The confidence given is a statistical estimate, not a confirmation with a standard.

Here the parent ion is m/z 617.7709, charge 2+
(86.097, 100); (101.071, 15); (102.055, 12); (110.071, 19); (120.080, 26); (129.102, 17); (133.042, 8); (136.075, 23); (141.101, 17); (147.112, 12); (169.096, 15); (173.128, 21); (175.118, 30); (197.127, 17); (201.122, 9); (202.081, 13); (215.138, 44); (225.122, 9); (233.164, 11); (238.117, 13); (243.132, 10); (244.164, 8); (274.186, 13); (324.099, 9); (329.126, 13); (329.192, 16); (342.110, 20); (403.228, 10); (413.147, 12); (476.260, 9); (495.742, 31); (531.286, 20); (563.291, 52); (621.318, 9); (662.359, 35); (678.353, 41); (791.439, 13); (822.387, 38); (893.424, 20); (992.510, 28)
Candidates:
- C[+39.9949]TPAC[+57.0215]VSFGPR (prob. 0.75)
Observed mass: 1233.527 Da
Identified fragments:
175.118 → y1
329.192 → y3
476.260 → y4
563.291 → y5
662.359 → y6
822.387 → y7
893.424 → y8
495.742 → y9²⁺
342.110 → b3
413.147 → b4
324.099 → b3-H2O
329.126 → internal-PAC[+57.0215]
120.080 → imm. F
133.042 → imm. C(cam)

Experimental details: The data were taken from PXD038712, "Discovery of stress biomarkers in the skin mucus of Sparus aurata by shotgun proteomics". Sample: Sparus aurata. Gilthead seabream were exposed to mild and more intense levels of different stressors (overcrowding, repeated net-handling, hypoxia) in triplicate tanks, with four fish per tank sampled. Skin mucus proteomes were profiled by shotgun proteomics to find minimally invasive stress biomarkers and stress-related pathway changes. The sample: material: skin mucus; treatment: hypoxia. Digestion of the proteins employed trypsin. The mass spectrometer was Q Exactive.